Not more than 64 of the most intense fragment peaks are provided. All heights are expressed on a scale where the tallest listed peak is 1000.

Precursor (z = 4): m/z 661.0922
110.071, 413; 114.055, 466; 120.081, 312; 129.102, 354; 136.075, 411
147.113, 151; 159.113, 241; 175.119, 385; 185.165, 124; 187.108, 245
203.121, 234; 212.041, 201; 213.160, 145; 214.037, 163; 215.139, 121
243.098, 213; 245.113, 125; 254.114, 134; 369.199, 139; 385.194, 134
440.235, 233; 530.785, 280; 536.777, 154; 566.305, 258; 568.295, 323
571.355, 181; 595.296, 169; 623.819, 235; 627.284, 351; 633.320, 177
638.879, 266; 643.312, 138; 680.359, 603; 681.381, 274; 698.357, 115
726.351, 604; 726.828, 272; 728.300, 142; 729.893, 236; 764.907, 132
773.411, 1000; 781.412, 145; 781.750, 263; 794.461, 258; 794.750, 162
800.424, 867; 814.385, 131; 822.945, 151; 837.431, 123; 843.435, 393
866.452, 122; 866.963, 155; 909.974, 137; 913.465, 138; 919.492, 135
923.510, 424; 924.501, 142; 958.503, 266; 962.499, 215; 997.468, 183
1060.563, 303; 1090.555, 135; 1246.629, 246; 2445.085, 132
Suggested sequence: [+42.0106]-AEGGNRVPSSVSVIDAHELLQAGHR [almost certain]
Calculated monoisotopic mass: 2640.3368 Da | Error: +1.1 ppm | Intensity explained: 67% | Bonds covered: 21 of 24 | Observed mass: 2640.340 Da | Stretches of unproven order: G4-R6, G23-H24
Fragment assignments:
110.071, 413 (immonium H); 114.055, 466 (b1); 120.081, 312 (unknown); 129.102, 354 (unknown); 136.075, 411 (unknown)
147.113, 151 (unknown); 159.113, 241 (internal SV-CO); 175.119, 385 (y1); 185.165, 124 (internal VI-CO); 187.108, 245 (internal SV)
203.121, 234 (unknown); 212.041, 201 (unknown); 213.160, 145 (internal VI); 214.037, 163 (unknown); 215.139, 121 (unknown)
243.098, 213 (b2); 245.113, 125 (unknown); 254.114, 134 (unknown); 369.199, 139 (y3); 385.194, 134 (internal GGNR)
440.235, 233 (y4); 530.785, 280 (y9²⁺); 536.777, 154 (unknown); 566.305, 258 (y10²⁺); 568.295, 323 (y5)
571.355, 181 (unknown); 595.296, 169 (unknown); 623.819, 235 (y11²⁺); 627.284, 351 (b6); 633.320, 177 (unknown)
638.879, 266 (unknown); 643.312, 138 (unknown); 680.359, 603 (y12²⁺); 681.381, 274 (y6); 698.357, 115 (b14²⁺)
726.351, 604 (b7); 726.828, 272 (unknown); 728.300, 142 (unknown); 729.893, 236 (y13²⁺); 764.907, 132 (unknown)
773.411, 1000 (y14²⁺); 781.412, 145 (y22³⁺); 781.750, 263 (y22³⁺+i); 794.461, 258 (y7); 794.750, 162 (unknown)
800.424, 867 (y23³⁺); 814.385, 131 (unknown); 822.945, 151 (y15²⁺); 837.431, 123 (unknown); 843.435, 393 (y24³⁺)
866.452, 122 (y16²⁺); 866.963, 155 (unknown); 909.974, 137 (y17²⁺); 913.465, 138 (unknown); 919.492, 135 (unknown)
923.510, 424 (y8); 924.501, 142 (unknown); 958.503, 266 (y18²⁺); 962.499, 215 (unknown); 997.468, 183 (b10)
1060.563, 303 (y9); 1090.555, 135 (unknown); 1246.629, 246 (y11); 2445.085, 132 (unknown)

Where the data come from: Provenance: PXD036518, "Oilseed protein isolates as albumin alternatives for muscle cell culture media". Experimental condition: organism: Brassica napus; material: rapeseed protein isolate; extract: alkaline extraction, acid precipitation, soluble at pH 7.2, ultrafiltration 3 kDa. Digest: trypsin. Fragmentation by HCD; spectra measured on Orbitrap Exploris 480.